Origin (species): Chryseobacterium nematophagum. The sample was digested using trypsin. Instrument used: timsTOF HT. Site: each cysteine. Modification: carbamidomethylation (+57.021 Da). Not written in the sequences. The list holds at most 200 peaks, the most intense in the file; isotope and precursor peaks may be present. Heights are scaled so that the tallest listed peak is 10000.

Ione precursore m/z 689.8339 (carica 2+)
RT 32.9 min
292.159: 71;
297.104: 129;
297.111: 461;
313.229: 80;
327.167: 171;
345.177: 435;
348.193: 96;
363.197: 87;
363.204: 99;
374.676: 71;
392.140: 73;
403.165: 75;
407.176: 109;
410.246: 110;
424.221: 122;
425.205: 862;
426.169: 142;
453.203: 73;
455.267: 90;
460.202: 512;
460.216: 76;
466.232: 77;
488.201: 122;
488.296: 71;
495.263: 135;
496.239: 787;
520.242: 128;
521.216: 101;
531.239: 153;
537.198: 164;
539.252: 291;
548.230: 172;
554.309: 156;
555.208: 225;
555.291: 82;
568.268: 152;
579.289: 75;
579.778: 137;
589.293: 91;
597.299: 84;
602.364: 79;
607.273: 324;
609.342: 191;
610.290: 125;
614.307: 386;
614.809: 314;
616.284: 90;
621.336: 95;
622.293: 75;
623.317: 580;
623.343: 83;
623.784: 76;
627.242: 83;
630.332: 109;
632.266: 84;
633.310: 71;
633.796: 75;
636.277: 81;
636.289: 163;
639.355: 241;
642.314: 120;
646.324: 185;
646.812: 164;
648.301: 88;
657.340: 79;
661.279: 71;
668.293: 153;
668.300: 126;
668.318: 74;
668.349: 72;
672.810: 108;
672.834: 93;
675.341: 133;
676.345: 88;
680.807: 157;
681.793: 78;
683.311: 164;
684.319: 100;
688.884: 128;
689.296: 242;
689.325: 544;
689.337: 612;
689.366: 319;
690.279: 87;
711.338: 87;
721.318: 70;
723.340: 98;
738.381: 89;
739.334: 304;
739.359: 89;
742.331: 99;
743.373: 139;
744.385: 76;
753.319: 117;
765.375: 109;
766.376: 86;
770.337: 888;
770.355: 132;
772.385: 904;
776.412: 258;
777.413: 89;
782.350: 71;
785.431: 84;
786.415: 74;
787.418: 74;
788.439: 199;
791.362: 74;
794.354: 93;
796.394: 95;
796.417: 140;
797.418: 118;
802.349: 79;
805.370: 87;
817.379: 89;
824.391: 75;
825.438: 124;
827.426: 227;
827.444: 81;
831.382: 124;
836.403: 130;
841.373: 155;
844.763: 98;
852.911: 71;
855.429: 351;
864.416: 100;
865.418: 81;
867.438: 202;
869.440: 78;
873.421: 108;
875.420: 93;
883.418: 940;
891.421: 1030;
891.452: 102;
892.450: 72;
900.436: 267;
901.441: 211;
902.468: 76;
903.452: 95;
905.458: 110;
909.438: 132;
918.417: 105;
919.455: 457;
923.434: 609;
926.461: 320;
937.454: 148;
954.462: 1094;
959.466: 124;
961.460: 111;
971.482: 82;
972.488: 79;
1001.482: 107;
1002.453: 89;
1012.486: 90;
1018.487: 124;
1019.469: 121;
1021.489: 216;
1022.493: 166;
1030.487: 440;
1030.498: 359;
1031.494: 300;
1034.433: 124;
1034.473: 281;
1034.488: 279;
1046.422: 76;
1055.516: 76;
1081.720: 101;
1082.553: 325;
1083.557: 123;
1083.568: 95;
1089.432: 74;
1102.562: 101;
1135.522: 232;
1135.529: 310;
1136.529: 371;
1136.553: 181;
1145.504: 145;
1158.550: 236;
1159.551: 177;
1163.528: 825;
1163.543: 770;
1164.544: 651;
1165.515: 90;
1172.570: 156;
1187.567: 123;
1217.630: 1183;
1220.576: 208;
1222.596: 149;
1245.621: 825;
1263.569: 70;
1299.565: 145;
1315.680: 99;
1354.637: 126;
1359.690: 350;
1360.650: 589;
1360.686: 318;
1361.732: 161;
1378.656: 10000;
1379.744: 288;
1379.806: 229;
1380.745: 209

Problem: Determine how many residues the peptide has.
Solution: Its length is 11 residues.

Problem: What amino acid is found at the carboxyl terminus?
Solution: Asparagine, N.

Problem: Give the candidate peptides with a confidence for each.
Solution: SKEDFYLAKYN[Deamidated], probability 99%

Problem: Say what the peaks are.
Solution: 297.111 = y_2 | 425.205 = y_3 | 496.239 = y_4 | 772.385 = y_6 | 919.455 = y_7 | 1034.488 = y_8 | 1163.528 = y_9 | 646.324 = y_10^2+ | 345.177 = b_3 | 460.202 = b_4 | 607.273 = b_5 | 770.337 = b_6 | 883.418 = b_7 | 954.462 = b_8 | 1082.553 = b_9 | 1245.621 = b_10 | 623.317 = b_10^2+ | 1145.504 = y_9-H2O | 327.167 = b_3-H2O | 753.319 = b_6-NH3 | 614.307 = b_10-H2O^2+ | 855.429 = a_7 | 926.461 = a_8 | 1217.630 = a_10 | 1378.656 = precursor | 348.193 = int. YLA | 363.204 = int. AKY | 424.221 = int. FYL | 426.169 = int. DFY | 495.263 = int. FYLA | 520.242 = int. KEDF | 539.252 = int. DFYL | 555.208 = int. EDFY | 614.809 = b_10-H2O^2+ iso1 | 1083.557 = b_9 iso1

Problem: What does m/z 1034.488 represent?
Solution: The ion y_8 accounts for m/z 1034.488: the last 8 residues (DFYLAKYN), charge 1+.

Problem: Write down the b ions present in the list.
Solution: b3, b4, b5, b6, b7, b8, b9 and b10.

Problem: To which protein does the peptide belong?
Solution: Endoribonuclease YbeY (ybeY, A0A3M7TCN4), residues 125 to 135.

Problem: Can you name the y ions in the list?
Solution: y2, y3, y4, y6, y7, y8, y9 and y10.